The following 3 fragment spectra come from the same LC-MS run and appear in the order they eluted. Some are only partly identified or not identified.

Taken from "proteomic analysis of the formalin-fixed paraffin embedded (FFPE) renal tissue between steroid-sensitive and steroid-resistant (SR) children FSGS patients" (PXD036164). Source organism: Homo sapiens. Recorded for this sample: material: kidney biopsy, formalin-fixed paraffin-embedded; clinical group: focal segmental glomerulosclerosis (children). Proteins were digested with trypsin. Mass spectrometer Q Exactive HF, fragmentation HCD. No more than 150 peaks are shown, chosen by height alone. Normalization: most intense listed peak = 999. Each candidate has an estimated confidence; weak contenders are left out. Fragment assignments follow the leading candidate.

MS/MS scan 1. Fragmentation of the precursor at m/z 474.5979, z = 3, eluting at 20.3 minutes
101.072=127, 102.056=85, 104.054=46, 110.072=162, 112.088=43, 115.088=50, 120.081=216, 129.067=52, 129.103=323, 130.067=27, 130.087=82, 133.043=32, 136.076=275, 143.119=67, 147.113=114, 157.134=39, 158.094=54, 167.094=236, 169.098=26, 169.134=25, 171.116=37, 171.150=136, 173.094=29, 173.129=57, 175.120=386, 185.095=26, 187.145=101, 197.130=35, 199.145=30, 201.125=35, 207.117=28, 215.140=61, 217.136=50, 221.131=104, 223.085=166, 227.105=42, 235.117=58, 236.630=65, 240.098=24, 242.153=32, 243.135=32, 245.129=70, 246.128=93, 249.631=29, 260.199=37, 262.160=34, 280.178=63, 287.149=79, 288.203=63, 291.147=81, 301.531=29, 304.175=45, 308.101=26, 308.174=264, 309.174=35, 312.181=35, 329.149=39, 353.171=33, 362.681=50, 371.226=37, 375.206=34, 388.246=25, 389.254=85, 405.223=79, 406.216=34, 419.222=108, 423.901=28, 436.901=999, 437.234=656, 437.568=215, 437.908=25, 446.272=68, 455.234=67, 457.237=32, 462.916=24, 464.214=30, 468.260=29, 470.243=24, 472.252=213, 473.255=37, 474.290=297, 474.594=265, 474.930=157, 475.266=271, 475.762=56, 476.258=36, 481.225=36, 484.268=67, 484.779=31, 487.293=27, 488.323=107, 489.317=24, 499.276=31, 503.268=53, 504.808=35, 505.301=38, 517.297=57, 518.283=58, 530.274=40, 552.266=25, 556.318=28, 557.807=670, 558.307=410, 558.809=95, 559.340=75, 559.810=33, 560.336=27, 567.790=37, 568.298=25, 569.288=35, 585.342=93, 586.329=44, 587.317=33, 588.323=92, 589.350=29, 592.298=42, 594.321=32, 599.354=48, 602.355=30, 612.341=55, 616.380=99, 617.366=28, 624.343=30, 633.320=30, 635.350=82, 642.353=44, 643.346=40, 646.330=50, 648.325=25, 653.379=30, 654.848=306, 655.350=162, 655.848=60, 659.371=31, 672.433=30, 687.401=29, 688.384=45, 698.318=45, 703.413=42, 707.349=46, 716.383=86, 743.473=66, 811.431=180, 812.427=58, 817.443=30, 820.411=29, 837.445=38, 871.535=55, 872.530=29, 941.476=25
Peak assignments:
m/z 175.120: y1 +R
m/z 375.206: y3 +AE
m/z 472.252: y4 +P
m/z 236.630: y4++
m/z 585.342: y5 +L
m/z 811.431: y7 +PE
m/z 406.216: y7++
m/z 484.268: y8++ +R
m/z 557.807: y9++ +F
m/z 654.848: y10++ +H(cam)
m/z 436.901: y10+++
m/z 308.174: b2 +IH(cam)
m/z 455.234: b3 +F
m/z 837.445: b6 +RPE
m/z 419.222: b6++
m/z 624.343: b10++
m/z 158.094: y1-NH3
m/z 646.330: y10-NH3++
m/z 594.321: b4-NH3
m/z 820.411: b6-NH3
m/z 280.178: a2
m/z 474.594: precursor+++
m/z 530.274: internal FRPE
m/z 102.056: E immonium
m/z 110.072: H immonium
m/z 112.088: R-NH3 immonium
m/z 120.081: F immonium
m/z 309.174: b2 iso1
m/z 437.234: y10+++ iso1
m/z 437.568: y10+++ iso2
m/z 473.255: y4 iso1
m/z 474.930: precursor+++ iso1
m/z 475.266: precursor+++ iso2
m/z 558.307: y9++ iso1
m/z 558.809: y9++ iso2
m/z 655.350: y10++ iso1
m/z 655.848: y10++ iso2
Hits:
* IH(cam)FRPELPAER - 0.90
Formula: C64H100N20O17
Source protein: Amine oxidase [flavin-containing] A (MAOA, P21397)
Observed mass: 1420.772 Da

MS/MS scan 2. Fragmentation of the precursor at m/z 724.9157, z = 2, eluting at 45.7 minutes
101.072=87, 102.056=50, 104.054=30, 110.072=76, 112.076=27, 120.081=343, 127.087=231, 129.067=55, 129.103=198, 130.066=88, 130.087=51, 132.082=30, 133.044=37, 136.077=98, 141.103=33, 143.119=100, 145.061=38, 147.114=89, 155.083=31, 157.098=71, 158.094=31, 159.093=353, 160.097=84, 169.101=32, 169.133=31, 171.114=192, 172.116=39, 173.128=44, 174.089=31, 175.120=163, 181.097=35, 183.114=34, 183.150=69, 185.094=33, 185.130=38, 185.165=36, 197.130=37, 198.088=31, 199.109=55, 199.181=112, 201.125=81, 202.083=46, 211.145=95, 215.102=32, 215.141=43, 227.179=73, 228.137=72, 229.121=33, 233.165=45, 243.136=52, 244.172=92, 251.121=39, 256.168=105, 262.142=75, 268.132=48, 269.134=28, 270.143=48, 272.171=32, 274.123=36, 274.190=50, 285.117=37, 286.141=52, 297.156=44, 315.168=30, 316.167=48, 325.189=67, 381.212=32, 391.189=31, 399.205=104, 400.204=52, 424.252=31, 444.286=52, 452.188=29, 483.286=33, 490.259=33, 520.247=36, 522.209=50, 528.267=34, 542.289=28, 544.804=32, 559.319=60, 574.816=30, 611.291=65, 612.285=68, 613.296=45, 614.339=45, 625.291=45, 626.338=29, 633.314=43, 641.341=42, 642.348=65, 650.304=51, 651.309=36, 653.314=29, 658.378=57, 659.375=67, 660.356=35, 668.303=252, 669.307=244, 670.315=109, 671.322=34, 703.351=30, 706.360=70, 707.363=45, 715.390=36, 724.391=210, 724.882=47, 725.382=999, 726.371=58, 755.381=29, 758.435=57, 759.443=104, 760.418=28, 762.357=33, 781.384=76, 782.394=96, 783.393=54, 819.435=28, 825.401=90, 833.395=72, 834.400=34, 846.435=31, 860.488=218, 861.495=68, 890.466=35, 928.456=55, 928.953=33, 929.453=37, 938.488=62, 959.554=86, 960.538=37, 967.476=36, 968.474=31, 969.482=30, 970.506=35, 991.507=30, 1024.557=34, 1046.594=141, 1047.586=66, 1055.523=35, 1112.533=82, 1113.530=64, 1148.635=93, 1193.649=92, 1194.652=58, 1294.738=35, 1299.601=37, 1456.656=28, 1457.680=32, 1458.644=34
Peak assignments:
m/z 175.120: y1 +R
m/z 444.286: y3 +LK(fo)
m/z 559.319: y4 +D
m/z 658.378: y5 +V
m/z 759.443: y6 +T
m/z 860.488: y7 +T
m/z 959.554: y8 +V
m/z 1046.594: y9 +S
m/z 1193.649: y10 +F
m/z 157.098: b2 +GV
m/z 256.168: b3 +V
m/z 490.259: b5 +FS
m/z 158.094: y1-NH3
m/z 542.289: y4-NH3
m/z 129.103: a2
m/z 120.081: F immonium
m/z 861.495: y7 iso1
m/z 1194.652: y10 iso1
Hits:
* GVVFSVTTVDLK(fo)R - 0.90
Formula: C65H109N17O20
Source protein: Chloride intracellular channel protein 4 (CLIC4, Q9Y696)
Observed mass: 1447.817 Da

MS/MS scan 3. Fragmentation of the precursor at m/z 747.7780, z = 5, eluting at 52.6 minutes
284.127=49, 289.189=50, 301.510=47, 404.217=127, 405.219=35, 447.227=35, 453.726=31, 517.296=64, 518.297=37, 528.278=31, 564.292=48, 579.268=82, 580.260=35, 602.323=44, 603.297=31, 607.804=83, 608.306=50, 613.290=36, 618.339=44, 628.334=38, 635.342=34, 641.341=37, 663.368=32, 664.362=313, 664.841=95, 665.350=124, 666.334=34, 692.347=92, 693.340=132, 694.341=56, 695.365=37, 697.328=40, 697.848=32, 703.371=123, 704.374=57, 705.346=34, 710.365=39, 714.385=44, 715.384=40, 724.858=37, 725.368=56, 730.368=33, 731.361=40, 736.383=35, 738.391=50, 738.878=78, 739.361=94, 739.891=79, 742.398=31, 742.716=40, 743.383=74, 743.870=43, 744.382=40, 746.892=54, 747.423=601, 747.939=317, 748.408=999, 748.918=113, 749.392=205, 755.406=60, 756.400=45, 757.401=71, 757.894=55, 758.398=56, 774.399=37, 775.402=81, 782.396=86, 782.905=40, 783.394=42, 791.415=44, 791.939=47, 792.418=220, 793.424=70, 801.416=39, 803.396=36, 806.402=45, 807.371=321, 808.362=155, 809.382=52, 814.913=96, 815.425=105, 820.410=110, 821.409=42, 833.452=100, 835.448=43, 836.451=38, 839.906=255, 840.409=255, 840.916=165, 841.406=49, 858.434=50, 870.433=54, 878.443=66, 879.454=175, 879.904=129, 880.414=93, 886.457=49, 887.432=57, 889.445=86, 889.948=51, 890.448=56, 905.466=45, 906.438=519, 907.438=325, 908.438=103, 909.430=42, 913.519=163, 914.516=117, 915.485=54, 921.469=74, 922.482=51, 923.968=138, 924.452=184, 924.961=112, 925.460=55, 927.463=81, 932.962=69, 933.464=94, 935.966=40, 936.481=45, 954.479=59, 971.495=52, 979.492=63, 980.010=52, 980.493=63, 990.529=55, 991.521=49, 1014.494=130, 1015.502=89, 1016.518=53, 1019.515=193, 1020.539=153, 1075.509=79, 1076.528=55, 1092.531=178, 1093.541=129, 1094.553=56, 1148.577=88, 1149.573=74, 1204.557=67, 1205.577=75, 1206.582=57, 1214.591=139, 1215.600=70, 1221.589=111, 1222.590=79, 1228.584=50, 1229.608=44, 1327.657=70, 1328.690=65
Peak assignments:
m/z 618.339: y5
m/z 755.406: y6 +H
m/z 870.433: y7 +D
m/z 927.463: y8 +G
m/z 1014.494: y9 +S
m/z 564.292: y10++ +L
m/z 1214.591: y11 +S
m/z 607.804: y11++
m/z 1327.657: y12 +I
m/z 757.401: y14++ +SV
m/z 814.913: y15++ +D
m/z 935.966: y17++ +IE
m/z 979.492: y18++ +S
m/z 1328.690: y25++
m/z 924.452: y26+++ +D
m/z 693.340: b7
m/z 792.418: b8 +V
m/z 447.227: b9++ +T
m/z 697.328: b14++
m/z 782.396: b16++ +VA
m/z 839.906: b17++ +D
m/z 889.445: b18++ +V
m/z 932.962: b19++ +S
m/z 803.396: b24+++
m/z 909.430: y8-H2O
m/z 806.402: y15-NH3++
m/z 774.399: b8-H2O
m/z 602.323: b12-H2O++
m/z 923.968: b19-H2O++
m/z 980.493: b20-H2O++
m/z 608.306: y11++ iso1
m/z 694.341: b7 iso1
m/z 793.424: b8 iso1
m/z 840.409: b17++ iso1
m/z 840.916: b17++ iso2
m/z 889.948: b18++ iso1
m/z 890.448: b18++ iso2
m/z 933.464: b19++ iso1
m/z 1015.502: y9 iso1
m/z 1215.600: y11 iso1
Hits:
* HVGDLGNVTADK(me)DGVADVSIEDSVISLSGDHC(cam)IIGR - 0.50
* HVGDLGNVTAD(me)KDGVADVSIEDSVISLSGDHC(cam)IIGR - 0.15
* HVGDLGNVTADKD(me)GVADVSIEDSVISLSGDHC(cam)IIGR - 0.15
Observed mass: 3733.854 Da